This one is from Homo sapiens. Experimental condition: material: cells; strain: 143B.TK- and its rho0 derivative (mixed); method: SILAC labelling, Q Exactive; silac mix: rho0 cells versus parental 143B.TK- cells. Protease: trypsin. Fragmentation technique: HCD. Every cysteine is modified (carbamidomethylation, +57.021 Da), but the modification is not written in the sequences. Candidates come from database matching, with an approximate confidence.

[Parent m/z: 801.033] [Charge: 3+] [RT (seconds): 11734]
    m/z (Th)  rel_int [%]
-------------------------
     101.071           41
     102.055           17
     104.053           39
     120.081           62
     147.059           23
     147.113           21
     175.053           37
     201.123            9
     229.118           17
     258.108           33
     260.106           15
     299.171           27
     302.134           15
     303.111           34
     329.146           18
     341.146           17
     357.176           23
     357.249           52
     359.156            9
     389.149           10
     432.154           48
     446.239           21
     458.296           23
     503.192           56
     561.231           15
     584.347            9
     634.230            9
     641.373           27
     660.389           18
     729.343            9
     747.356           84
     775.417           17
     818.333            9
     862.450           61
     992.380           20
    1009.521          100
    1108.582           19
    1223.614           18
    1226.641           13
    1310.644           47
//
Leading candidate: (carb)-MQEAMTQEVSDVFSDTTTPIK, 0.99
Explained intensity: 79%
Source protein: Vinculin (VCL, P18206)
Species: Homo sapiens
Measured neutral mass: 2400.077 Da
Order not shown by the fragments: T6-E8, P19-I20
Peak labels:
  101.071 immonium Q
  102.055 immonium E
  104.053 immonium M
  120.081 immonium F
  147.059 a1
  147.113 y1
  175.053 b1
  201.123 internal EV-CO
  229.118 internal EV
  258.108 internal QE
  302.134 internal VSD
  303.111 b2
  329.146 internal QEA
  341.146 internal TQE-H2O
  357.176 internal QEV
  357.249 y3
  359.156 internal TQE
  432.154 b3
  458.296 y4
  503.192 b4
  634.230 b5
  660.389 y6
  775.417 y7
  862.450 y8
  992.380 b8
  1009.521 y9
  1108.582 y10
  1223.614 y11
  1310.644 y12